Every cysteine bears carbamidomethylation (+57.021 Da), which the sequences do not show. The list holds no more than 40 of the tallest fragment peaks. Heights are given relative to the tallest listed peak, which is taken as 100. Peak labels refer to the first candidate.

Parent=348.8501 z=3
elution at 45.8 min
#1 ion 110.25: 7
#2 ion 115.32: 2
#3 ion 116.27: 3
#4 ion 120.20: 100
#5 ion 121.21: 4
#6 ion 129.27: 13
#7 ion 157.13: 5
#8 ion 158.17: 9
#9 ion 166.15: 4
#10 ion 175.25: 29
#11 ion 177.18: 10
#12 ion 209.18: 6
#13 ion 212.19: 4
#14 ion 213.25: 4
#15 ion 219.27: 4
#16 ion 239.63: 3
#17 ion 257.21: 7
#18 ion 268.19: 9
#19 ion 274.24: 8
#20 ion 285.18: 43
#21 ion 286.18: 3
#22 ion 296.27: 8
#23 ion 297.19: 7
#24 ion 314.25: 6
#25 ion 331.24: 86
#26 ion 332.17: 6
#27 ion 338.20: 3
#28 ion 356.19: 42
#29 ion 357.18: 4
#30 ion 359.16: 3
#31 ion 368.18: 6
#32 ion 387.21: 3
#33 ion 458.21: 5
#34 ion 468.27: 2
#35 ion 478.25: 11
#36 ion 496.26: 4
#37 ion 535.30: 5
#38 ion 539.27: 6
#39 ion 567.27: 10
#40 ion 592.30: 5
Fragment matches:
175.25	y_1
274.24	y_2
331.24	y_3
478.25	y_4
535.30	y_5
268.19	y_5++
592.30	y_6
285.18	b_2
356.19	b_3
567.27	b_6
158.17	y_1-NH3
338.20	b_3-H2O
120.20	F immonium
357.18	b_3 isotope
Interpretation: FHAPGGFGVR
Reliability: 99%
Modifications: none | Molecular formula: C49H69N15O11 | Error: -1.6 ppm | Matched intensity: 73% | Cleavages seen: 8 of 9 | Neutral mass: 1043.528 Da

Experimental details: The material is from Salmonella phage SPN3US. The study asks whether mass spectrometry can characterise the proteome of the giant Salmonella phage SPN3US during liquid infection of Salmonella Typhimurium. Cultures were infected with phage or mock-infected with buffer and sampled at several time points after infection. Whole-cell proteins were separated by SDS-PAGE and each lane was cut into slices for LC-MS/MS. enzyme=trypsin. Spectrometer: Orbitrap Fusion Lumos. Fragment masses are of low resolution, good to about 0.5 m/z.